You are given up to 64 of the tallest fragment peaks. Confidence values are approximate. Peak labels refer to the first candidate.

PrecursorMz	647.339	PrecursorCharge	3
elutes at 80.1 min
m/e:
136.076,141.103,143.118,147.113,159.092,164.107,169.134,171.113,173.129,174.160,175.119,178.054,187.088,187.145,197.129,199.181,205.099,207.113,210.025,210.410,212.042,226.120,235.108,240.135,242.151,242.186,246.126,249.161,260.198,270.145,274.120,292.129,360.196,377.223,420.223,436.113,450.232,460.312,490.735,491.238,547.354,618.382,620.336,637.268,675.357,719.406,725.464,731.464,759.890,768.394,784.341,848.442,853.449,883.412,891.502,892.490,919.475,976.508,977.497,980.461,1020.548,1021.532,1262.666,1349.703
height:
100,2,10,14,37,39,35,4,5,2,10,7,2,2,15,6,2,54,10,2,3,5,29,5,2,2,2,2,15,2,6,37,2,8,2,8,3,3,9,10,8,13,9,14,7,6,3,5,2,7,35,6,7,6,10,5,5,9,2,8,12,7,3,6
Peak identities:
147.11 y1
260.20 y2
187.15 y3^2+
460.31 y4
547.35 y5
618.38 y6
731.46 y7
891.50 y8
1020.55 y9
1262.67 y11
1349.70 y12
675.36 y12^2+
768.39 y13^2+
853.45 y15^2+
235.11 b2
292.13 b3
242.19 y2-H2O
759.89 y13-NH3^2+
274.12 b3-H2O
207.11 a2
143.12 int. GL-CO
171.11 int. GL
242.15 int. AGL
136.08 imm(Y)
159.09 imm(W)
Sequence: YAGLWSNKEC(+57.02)LASSILK - 99%
PTMs: carbamidomethylation on C10; Chemical formula: C87H138N22O26S; Theoretical neutral mass: 1938.9873 Da; Share of listed intensity explained: 56%; Bond coverage: 14 of 16; Precursor neutral mass: 1938.995 Da; Stretches of unproven order: Y1-A2, N7-K8

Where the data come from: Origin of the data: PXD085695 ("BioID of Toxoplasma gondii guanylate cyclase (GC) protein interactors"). Source organism: Toxoplasma gondii RH. Sample details: strain: RH; material: tachyzoites (purified from human foreskin fibroblasts); treatment: biotin 160 µM; time: 18 h; medium: D10 medium on human foreskin fibroblasts; extract: streptavidin pull-down of biotinylated proteins, on-bead trypsin digest. The protein sample was treated with trypsin for digestion. Acquired on Q Exactive.